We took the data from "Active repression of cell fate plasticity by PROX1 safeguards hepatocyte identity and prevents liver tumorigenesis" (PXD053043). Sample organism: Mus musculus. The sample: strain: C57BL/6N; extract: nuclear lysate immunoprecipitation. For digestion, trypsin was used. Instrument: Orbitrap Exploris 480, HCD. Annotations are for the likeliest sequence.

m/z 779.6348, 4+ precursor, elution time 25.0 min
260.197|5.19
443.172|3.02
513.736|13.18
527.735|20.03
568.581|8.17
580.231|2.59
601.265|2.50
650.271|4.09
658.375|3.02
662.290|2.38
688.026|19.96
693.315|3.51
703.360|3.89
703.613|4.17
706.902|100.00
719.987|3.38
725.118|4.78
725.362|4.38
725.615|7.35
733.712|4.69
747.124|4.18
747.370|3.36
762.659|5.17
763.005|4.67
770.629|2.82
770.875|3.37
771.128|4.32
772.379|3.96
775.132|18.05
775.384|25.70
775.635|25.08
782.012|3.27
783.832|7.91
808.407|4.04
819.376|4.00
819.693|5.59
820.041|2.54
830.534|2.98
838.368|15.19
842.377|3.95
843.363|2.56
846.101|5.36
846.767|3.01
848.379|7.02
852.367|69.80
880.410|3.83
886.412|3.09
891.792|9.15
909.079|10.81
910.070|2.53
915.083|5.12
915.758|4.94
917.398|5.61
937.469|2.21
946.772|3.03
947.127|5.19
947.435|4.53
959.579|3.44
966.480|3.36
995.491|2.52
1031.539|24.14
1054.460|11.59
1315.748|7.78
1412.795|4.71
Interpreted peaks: 260.197 (y2 +IK); 830.534 (y8); 959.579 (y9 +E); 1315.748 (y13); 658.375 (y13++); 1412.795 (y14 +P); 706.902 (y14++); 1031.539 (y20++); 688.026 (y20+++); 733.712 (y21+++ +H); 808.407 (y23+++ +SH); 846.101 (y24+++ +L); 891.792 (y25+++ +H); 937.469 (y26+++ +H); 703.360 (y26++++); 966.480 (y27+++ +S); 725.118 (y27++++); 995.491 (y28+++ +S); 443.172 (b4); 580.231 (b5 +H); 693.315 (b6 +L); 917.398 (b8 +SH); 1054.460 (b9 +H); 527.735 (b9++); 783.832 (b14++); 852.367 (b15++ +H); 568.581 (b15+++); 662.290 (b18+++ +PPS); 762.659 (b21+++ +TAE); 819.376 (b23+++ +GL); 848.379 (b24+++ +S); 915.083 (b26+++ +LS); 843.363 (b15-H2O++); 775.132 (p-H2O++++); 775.384 (p-NH3++++); 650.271 (int PC[+57.0215]SPAH); 703.613 (y26++++ iso1); 775.635 (p-NH3++++ iso1)
Proposed sequence: MSSHHLSHHPC[+57.0215]SPAHPPSTAEGLSLSLIK (prob. 99%)
Mass error: -0.9 ppm
Backbone bonds with an ion: 18 of 28
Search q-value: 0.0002
Source protein: Prospero homeobox protein 1 (Prox1, P48437)
Taxon: Mus musculus